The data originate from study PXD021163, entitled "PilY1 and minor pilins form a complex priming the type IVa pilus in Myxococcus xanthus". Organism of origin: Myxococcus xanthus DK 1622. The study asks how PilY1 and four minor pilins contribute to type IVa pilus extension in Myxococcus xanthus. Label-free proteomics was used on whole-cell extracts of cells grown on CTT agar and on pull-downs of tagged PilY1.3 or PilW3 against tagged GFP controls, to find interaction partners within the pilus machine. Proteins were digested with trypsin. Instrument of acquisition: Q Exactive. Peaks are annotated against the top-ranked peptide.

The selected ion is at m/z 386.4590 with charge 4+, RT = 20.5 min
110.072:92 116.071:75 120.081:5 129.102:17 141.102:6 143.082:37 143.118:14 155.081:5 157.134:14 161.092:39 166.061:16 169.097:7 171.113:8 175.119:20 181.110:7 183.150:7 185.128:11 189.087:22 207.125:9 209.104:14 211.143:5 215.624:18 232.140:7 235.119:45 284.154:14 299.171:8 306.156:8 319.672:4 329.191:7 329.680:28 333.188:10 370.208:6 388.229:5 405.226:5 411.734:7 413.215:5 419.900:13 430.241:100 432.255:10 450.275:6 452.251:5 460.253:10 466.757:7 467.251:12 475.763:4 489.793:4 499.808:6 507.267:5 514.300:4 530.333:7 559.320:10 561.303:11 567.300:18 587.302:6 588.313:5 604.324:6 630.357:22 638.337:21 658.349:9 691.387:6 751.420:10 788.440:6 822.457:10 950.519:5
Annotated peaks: 110.072: imm H, 141.102: internal PA-28, 143.118: internal AV-28, 157.134: internal AL-28, 161.092: a2, 169.097: internal PA, 171.113: internal AV, 175.119: y1, 181.110: internal HA-28, 185.128: internal AL, 189.087: b2, 207.125: internal PH-28, 209.104: internal HA, 215.624: y4^2+, 235.119: internal PH, 284.154: y5^2+, 299.171: internal AVQ, 306.156: internal PHA, 319.672: y6^2+, 333.188: y3, 370.208: internal AVQA, 405.226: internal PHAV, 411.734: y8^2+, 413.215: y4-17, 419.900: y12^3+, 430.241: y4, 452.251: y13^3+, 466.757: y9-18^2+, 467.251: y9-17^2+, 475.763: y9^2+, 567.300: y5, 604.324: internal PHAVQA, 638.337: y6, 751.420: y7, 822.457: y8, 950.519: y9
Potential peptides:
  STPHAVQALAHPASR [99%]
Mods: none
Intensity explained: 64%
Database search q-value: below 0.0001
Protein's organism: Myxococcus xanthus